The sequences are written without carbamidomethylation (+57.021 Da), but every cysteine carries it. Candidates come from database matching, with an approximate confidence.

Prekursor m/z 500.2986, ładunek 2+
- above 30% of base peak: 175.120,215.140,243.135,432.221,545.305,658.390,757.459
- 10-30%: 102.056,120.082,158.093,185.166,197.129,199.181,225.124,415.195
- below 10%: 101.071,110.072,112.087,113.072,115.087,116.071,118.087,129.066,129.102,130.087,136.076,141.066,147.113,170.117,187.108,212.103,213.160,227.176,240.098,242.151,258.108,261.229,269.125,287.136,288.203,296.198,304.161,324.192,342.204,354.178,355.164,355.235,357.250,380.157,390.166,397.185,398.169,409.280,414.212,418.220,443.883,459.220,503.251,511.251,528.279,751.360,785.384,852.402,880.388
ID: ELVLIQER
How sure: 0.99
Elemental formula: C44H78N12O14
Calculated mass: 998.5760 Da
Precursor mass error: +6.6 ppm
Explained intensity: 80%
Bond coverage: 6 of 7
Source protein: Trigger factor (tig, A0AA87TGH7)
Location: 147-154
Residues the ladder does not order: E1-L2
Peaks accounted for:
immonium Q 101.07
a1 102.06
immonium R-NH3 112.09
y1-NH3 158.09
y1 175.12
internal LV-CO 185.17
internal LI-CO 199.18
internal LV 213.16
a2 215.14
b2-H2O 225.12
internal LI 227.18
internal QE-H2O 240.10
internal IQ 242.15
b2 243.14
internal QE 258.11
y2-NH3 287.14
y2 304.16
b3-H2O 324.19
b3 342.20
internal LIQ 355.24
y3-H2O 414.21
y3-NH3 415.20
y3 432.22
y4-NH3 528.28
y4 545.31
y5 658.39
y6 757.46

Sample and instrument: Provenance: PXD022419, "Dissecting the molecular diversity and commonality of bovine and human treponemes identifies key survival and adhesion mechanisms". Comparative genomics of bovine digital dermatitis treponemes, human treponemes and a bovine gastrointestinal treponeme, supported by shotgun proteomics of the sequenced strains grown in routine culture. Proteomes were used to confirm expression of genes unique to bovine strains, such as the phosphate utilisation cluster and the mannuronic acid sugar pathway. Sample details: material: cell pellet. Proteolysis: trypsin. Which instrument? Q Exactive.